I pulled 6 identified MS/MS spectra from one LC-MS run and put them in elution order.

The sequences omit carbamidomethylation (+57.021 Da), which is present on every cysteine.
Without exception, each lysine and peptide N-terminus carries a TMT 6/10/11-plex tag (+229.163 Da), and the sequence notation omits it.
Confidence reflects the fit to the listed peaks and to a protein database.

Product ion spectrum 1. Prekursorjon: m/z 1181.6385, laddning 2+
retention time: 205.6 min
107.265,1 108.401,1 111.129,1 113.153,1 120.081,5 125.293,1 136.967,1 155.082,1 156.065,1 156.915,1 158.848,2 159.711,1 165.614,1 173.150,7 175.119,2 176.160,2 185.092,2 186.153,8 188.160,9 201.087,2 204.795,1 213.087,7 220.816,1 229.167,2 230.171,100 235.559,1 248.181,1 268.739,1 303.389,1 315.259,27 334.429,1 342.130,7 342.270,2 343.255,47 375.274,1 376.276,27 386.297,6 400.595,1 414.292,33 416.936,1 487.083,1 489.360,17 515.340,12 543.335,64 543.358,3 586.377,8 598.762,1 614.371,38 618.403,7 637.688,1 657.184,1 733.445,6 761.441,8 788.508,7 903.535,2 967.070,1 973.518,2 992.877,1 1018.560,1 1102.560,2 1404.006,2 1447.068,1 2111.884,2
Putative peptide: LAEAFPDELGADDAVEIK with an M+1 precursor
P(correct): 99%
Backbone bonds with an ion: 13 of 17; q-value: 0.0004; Species: Emiliania huxleyi
Explained peaks:
107.265,1 [unknown] 108.401,1 [unknown] 111.129,1 [unknown] 113.153,1 [unknown] 120.081,5 [imm. F] 125.293,1 [unknown] 136.967,1 [unknown] 155.082,1 [unknown] 156.065,1 [unknown] 156.915,1 [unknown] 158.848,2 [unknown] 159.711,1 [unknown] 165.614,1 [unknown] 173.150,7 [unknown] 175.119,2 [unknown] 176.160,2 [unknown] 185.092,2 [PD-28 internal] 186.153,8 [unknown] 188.160,9 [unknown] 201.087,2 [AE internal] 204.795,1 [unknown] 213.087,7 [PD internal] 220.816,1 [unknown] 229.167,2 [unknown] 230.171,100 [intact tag] 235.559,1 [unknown] 248.181,1 [unknown] 268.739,1 [unknown] 303.389,1 [unknown] 315.259,27 [a1] 334.429,1 [unknown] 342.130,7 [PDE internal] 342.270,2 [unknown] 343.255,47 [b1] 375.274,1 [unknown] 376.276,27 [y1] 386.297,6 [a2] 400.595,1 [unknown] 414.292,33 [b2] 416.936,1 [unknown] 487.083,1 [unknown] 489.360,17 [y2] 515.340,12 [a3] 543.335,64 [b3] 543.358,3 [unknown] 586.377,8 [a4] 598.762,1 [unknown] 614.371,38 [b4] 618.403,7 [y3] 637.688,1 [unknown] 657.184,1 [unknown] 733.445,6 [a5] 761.441,8 [b5] 788.508,7 [y5] 903.535,2 [y6] 967.070,1 [unknown] 973.518,2 [b7] 992.877,1 [unknown] 1018.560,1 [y7] 1102.560,2 [b8] 1404.006,2 [unknown] 1447.068,1 [unknown] 2111.884,2 [unknown]

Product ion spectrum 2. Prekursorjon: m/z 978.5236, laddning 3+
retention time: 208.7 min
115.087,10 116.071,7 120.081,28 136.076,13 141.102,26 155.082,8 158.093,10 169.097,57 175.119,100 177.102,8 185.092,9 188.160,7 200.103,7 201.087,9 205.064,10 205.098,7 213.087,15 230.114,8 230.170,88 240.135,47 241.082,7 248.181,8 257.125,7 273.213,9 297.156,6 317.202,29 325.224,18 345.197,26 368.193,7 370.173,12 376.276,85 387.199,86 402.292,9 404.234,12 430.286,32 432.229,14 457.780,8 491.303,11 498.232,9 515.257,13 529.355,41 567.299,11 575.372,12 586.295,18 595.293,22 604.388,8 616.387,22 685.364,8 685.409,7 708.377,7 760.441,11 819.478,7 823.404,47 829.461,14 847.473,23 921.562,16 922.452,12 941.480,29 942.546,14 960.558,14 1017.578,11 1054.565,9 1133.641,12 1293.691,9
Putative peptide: SIVSSGSLGTM[Oxidation]GFGLPAAIGAQVAQPDR with an M+1 precursor
P(correct): 99%
Backbone bonds with an ion: 16 of 27; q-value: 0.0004
Explained peaks:
115.087,10 [unknown] 116.071,7 [unknown] 120.081,28 [imm. F] 136.076,13 [unknown] 141.102,26 [PA-28 internal] 155.082,8 [unknown] 158.093,10 [y1-17] 169.097,57 [PA internal] 175.119,100 [y1] 177.102,8 [GF-28 internal] 185.092,9 [PD-28 internal] 188.160,7 [unknown] 200.103,7 [AQ internal] 201.087,9 [unknown] 205.064,10 [M[Oxidation]G internal] 205.098,7 [GF internal] 213.087,15 [PD internal] 230.114,8 [unknown] 230.170,88 [intact tag] 240.135,47 [PAA internal] 241.082,7 [unknown] 248.181,8 [unknown] 257.125,7 [GAQ internal] 273.213,9 [unknown] 297.156,6 [AQP internal] 317.202,29 [b1] 325.224,18 [unknown] 345.197,26 [unknown] 368.193,7 [unknown] 370.173,12 [y3-17] 376.276,85 [unknown] 387.199,86 [y3] 402.292,9 [a2] 404.234,12 [unknown] 430.286,32 [b2] 432.229,14 [unknown] 457.780,8 [unknown] 491.303,11 [unknown] 498.232,9 [y4-17] 515.257,13 [y4] 529.355,41 [b3] 567.299,11 [unknown] 575.372,12 [unknown] 586.295,18 [y5] 595.293,22 [unknown] 604.388,8 [unknown] 616.387,22 [b4] 685.364,8 [y6] 685.409,7 [b5-18] 708.377,7 [unknown] 760.441,11 [b6] 819.478,7 [a7] 823.404,47 [unknown] 829.461,14 [b7-18] 847.473,23 [b7] 921.562,16 [unknown] 922.452,12 [unknown] 941.480,29 [y9] 942.546,14 [b8-18] 960.558,14 [b8] 1017.578,11 [b9] 1054.565,9 [y10] 1133.641,12 [unknown] 1293.691,9 [y13]

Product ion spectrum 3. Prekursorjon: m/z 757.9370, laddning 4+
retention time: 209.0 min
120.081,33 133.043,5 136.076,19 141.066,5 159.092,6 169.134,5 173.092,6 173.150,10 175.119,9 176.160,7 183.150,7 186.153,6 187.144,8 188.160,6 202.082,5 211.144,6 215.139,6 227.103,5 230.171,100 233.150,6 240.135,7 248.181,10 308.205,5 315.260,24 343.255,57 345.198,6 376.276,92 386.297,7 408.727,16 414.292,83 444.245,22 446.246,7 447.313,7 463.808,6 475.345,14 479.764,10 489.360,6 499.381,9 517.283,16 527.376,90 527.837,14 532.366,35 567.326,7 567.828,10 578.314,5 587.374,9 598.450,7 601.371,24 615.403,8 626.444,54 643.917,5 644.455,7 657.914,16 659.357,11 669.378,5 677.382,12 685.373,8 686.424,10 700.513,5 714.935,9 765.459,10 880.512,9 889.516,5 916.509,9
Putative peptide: LKPEQFLGGTFTISNLGSM[Oxidation]GVK with an M+1 precursor
P(correct): 99%
Backbone bonds with an ion: 13 of 21; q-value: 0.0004
Explained peaks:
120.081,33 [imm. F] 133.043,5 [unknown] 136.076,19 [unknown] 141.066,5 [unknown] 159.092,6 [unknown] 169.134,5 [unknown] 173.092,6 [unknown] 173.150,10 [unknown] 175.119,9 [unknown] 176.160,7 [unknown] 183.150,7 [unknown] 186.153,6 [unknown] 187.144,8 [unknown] 188.160,6 [unknown] 202.082,5 [unknown] 211.144,6 [unknown] 215.139,6 [unknown] 227.103,5 [unknown] 230.171,100 [intact tag] 233.150,6 [unknown] 240.135,7 [unknown] 248.181,10 [unknown] 308.205,5 [unknown] 315.260,24 [a1] 343.255,57 [b1] 345.198,6 [unknown] 376.276,92 [y1] 386.297,7 [unknown] 408.727,16 [unknown] 414.292,83 [unknown] 444.245,22 [unknown] 446.246,7 [unknown] 447.313,7 [unknown] 463.808,6 [b4^2] 475.345,14 [y2] 479.764,10 [unknown] 489.360,6 [unknown] 499.381,9 [unknown] 517.283,16 [y8-17^2] 527.376,90 [unknown] 527.837,14 [b5^2] 532.366,35 [y3] 567.326,7 [unknown] 567.828,10 [unknown] 578.314,5 [unknown] 587.374,9 [unknown] 598.450,7 [unknown] 601.371,24 [b6^2] 615.403,8 [y4-64] 626.444,54 [unknown] 643.917,5 [unknown] 644.455,7 [unknown] 657.914,16 [b7^2] 659.357,11 [unknown] 669.378,5 [unknown] 677.382,12 [unknown] 685.373,8 [unknown] 686.424,10 [b8^2] 700.513,5 [b2] 714.935,9 [b9^2] 765.459,10 [b10^2] 880.512,9 [b12-18^2] 889.516,5 [b12^2] 916.509,9 [unknown]

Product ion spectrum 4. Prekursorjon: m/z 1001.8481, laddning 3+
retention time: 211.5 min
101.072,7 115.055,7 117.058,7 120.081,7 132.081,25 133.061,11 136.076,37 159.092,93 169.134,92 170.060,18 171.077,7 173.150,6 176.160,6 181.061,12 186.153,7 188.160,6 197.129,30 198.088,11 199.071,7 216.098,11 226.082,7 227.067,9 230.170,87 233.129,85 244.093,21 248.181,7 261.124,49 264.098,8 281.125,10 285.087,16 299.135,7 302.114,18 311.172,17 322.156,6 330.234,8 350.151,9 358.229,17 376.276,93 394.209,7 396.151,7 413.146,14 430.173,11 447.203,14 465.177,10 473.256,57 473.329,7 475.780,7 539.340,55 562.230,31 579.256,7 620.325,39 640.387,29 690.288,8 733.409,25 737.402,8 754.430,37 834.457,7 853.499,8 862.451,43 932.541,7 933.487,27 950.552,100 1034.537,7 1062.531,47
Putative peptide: QDFLEAEPYWDQSTIPVNTYK with an M+1 precursor
P(correct): 99%
Backbone bonds with an ion: 13 of 20; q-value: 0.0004
Explained peaks:
101.072,7 [imm. Q] 115.055,7 [unknown] 117.058,7 [unknown] 120.081,7 [imm. F] 132.081,25 [unknown] 133.061,11 [unknown] 136.076,37 [imm. Y] 159.092,93 [imm. W] 169.134,92 [PV-28 internal] 170.060,18 [unknown] 171.077,7 [unknown] 173.150,6 [unknown] 176.160,6 [unknown] 181.061,12 [unknown] 186.153,7 [unknown] 188.160,6 [unknown] 197.129,30 [PV internal] 198.088,11 [QS-18 internal] 199.071,7 [unknown] 216.098,11 [QS internal] 226.082,7 [unknown] 227.067,9 [unknown] 230.170,87 [intact tag] 233.129,85 [PY-28 internal] 244.093,21 [DQ internal] 248.181,7 [unknown] 261.124,49 [PY internal] 264.098,8 [unknown] 281.125,10 [unknown] 285.087,16 [unknown] 299.135,7 [unknown] 302.114,18 [WD internal] 311.172,17 [PVN internal] 322.156,6 [YW-28 internal] 330.234,8 [a1] 350.151,9 [YW internal] 358.229,17 [b1] 376.276,93 [y1] 394.209,7 [unknown] 396.151,7 [unknown] 413.146,14 [unknown] 430.173,11 [WDQ internal] 447.203,14 [PYW internal] 465.177,10 [YWD internal] 473.256,57 [b2] 473.329,7 [unknown] 475.780,7 [y6^2] 539.340,55 [y2] 562.230,31 [PYWD internal] 579.256,7 [unknown] 620.325,39 [b3] 640.387,29 [y3] 690.288,8 [PYWDQ internal] 733.409,25 [b4] 737.402,8 [y4-17] 754.430,37 [y4] 834.457,7 [a5] 853.499,8 [y5] 862.451,43 [b5] 932.541,7 [y6-18] 933.487,27 [b6] 950.552,100 [y6] 1034.537,7 [a7] 1062.531,47 [b7]

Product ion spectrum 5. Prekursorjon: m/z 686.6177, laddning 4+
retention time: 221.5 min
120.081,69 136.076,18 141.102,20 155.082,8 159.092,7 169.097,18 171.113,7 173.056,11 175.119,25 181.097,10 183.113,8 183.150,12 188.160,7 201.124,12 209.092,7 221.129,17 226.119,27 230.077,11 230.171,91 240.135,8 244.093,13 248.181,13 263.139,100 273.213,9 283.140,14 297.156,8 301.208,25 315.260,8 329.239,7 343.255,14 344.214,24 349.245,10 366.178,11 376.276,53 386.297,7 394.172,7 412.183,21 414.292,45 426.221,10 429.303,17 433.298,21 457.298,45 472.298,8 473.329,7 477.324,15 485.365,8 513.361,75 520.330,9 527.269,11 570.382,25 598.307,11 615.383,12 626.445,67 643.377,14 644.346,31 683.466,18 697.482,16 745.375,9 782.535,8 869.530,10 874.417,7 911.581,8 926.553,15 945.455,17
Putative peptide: ALVLAGDGVTFPAGADIAEFATGGHR with an M+1 precursor
P(correct): 99%
Backbone bonds with an ion: 14 of 25; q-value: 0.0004; Species: Emiliania huxleyi
Explained peaks:
120.081,69 [imm. F] 136.076,18 [unknown] 141.102,20 [unknown] 155.082,8 [unknown] 159.092,7 [unknown] 169.097,18 [unknown] 171.113,7 [unknown] 173.056,11 [unknown] 175.119,25 [y1] 181.097,10 [unknown] 183.113,8 [unknown] 183.150,12 [unknown] 188.160,7 [unknown] 201.124,12 [unknown] 209.092,7 [unknown] 221.129,17 [unknown] 226.119,27 [PAG internal] 230.077,11 [GDG internal] 230.171,91 [intact tag] 240.135,8 [unknown] 244.093,13 [AGD internal] 248.181,13 [unknown] 263.139,100 [unknown] 273.213,9 [a1] 283.140,14 [unknown] 297.156,8 [PAGA internal] 301.208,25 [b1] 315.260,8 [unknown] 329.239,7 [unknown] 343.255,14 [unknown] 344.214,24 [unknown] 349.245,10 [unknown] 366.178,11 [unknown] 376.276,53 [unknown] 386.297,7 [a2] 394.172,7 [unknown] 412.183,21 [PAGAD internal] 414.292,45 [b2] 426.221,10 [y4] 429.303,17 [unknown] 433.298,21 [unknown] 457.298,45 [unknown] 472.298,8 [unknown] 473.329,7 [unknown] 477.324,15 [unknown] 485.365,8 [a3] 513.361,75 [b3] 520.330,9 [unknown] 527.269,11 [y5] 570.382,25 [unknown] 598.307,11 [y6] 615.383,12 [unknown] 626.445,67 [b4] 643.377,14 [unknown] 644.346,31 [unknown] 683.466,18 [unknown] 697.482,16 [b5] 745.375,9 [y7] 782.535,8 [unknown] 869.530,10 [b7] 874.417,7 [y8] 911.581,8 [unknown] 926.553,15 [b8] 945.455,17 [y9]

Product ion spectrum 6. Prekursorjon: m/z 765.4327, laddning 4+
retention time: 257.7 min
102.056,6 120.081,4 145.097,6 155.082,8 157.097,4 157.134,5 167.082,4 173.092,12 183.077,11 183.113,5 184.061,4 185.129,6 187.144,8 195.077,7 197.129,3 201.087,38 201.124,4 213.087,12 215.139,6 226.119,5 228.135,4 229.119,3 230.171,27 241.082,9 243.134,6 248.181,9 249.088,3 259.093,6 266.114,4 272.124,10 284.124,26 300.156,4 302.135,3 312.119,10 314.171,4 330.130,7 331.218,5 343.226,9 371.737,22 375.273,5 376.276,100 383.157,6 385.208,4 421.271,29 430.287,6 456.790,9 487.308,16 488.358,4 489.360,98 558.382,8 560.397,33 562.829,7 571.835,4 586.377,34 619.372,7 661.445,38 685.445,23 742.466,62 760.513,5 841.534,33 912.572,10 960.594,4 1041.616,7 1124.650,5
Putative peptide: TVGVVGVAETLEEAEALAEAEVTAIK with an M+1 precursor
P(correct): 99%
Backbone bonds with an ion: 15 of 25; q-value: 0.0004
Explained peaks:
102.056,6 [imm. E] 120.081,4 [unknown] 145.097,6 [TA-28 internal] 155.082,8 [TA-18 internal] 157.097,4 [VG internal] 157.134,5 [AL-28 internal] 167.082,4 [unknown] 173.092,12 [TA internal] 183.077,11 [AE-18 internal] 183.113,5 [VT-18 internal] 184.061,4 [unknown] 185.129,6 [AL internal] 187.144,8 [TL-28 internal] 195.077,7 [unknown] 197.129,3 [TL-18 internal] 201.087,38 [AE internal] 201.124,4 [VT internal] 213.087,12 [unknown] 215.139,6 [TL internal] 226.119,5 [unknown] 228.135,4 [GVA internal] 229.119,3 [EV internal] 230.171,27 [intact tag] 241.082,9 [EE-18 internal] 243.134,6 [LE internal] 248.181,9 [unknown] 249.088,3 [unknown] 259.093,6 [EE internal] 266.114,4 [unknown] 272.124,10 [AEA internal] 284.124,26 [AET-18 internal] 300.156,4 [VAE internal] 302.135,3 [AET internal] 312.119,10 [EEA-18 internal] 314.171,4 [EAL internal] 330.130,7 [EEA internal] 331.218,5 [b1] 343.226,9 [unknown] 371.737,22 [unknown] 375.273,5 [unknown] 376.276,100 [y1] 383.157,6 [unknown] 385.208,4 [AEAL internal] 421.271,29 [unknown] 430.287,6 [b2] 456.790,9 [unknown] 487.308,16 [b3] 488.358,4 [unknown] 489.360,98 [y2] 558.382,8 [a4] 560.397,33 [y3] 562.829,7 [unknown] 571.835,4 [y9-18^2] 586.377,34 [b4] 619.372,7 [unknown] 661.445,38 [y4] 685.445,23 [b5] 742.466,62 [b6] 760.513,5 [y5] 841.534,33 [b7] 912.572,10 [b8] 960.594,4 [y7] 1041.616,7 [b9] 1124.650,5 [b10-18]

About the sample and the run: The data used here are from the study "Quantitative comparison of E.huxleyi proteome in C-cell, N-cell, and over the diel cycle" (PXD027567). The biological source of the sample is Emiliania huxleyi. Proteolytic enzyme: trypsin. Instrument and fragmentation method: Q Exactive HF, HCD.